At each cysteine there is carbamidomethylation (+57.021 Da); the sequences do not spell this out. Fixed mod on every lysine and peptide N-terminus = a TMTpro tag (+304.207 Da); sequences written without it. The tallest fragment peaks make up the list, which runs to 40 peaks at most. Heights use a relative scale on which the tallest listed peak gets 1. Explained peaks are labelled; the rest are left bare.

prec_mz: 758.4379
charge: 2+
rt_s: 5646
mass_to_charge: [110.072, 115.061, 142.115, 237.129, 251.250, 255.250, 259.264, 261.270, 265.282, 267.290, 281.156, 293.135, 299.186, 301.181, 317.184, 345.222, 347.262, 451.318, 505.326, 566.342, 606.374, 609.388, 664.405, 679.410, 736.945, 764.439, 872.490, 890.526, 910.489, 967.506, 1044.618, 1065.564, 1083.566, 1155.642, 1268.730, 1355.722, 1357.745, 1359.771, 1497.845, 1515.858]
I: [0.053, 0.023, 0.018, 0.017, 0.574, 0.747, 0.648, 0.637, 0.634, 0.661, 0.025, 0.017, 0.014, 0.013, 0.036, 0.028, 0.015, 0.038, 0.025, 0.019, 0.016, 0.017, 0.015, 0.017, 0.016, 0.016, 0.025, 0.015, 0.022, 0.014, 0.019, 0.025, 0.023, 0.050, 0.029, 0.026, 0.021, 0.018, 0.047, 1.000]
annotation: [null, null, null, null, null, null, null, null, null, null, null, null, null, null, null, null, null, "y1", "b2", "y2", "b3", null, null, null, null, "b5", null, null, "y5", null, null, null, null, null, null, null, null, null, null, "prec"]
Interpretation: SLTGTWDK (strong)
PTMs: only the fixed ones | Molecular formula: C56[13C]14H112N12[15N]4O20 | Explained intensity: 20% | Cleavages seen: 5 of 7 | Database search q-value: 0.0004 | Residues whose order the peaks leave open: S1-L2, G4-T5

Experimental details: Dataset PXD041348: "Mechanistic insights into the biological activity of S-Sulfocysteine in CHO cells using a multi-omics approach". Material from Cricetulus griseus was analysed. The sample: run type: fraction series; strain: CHO-K1 GS; material: cells; extract: tryptic peptides, high pH reversed-phase fraction; fraction: fraction 3. Digestion of the proteins employed trypsin. Data were collected on timsTOF Pro.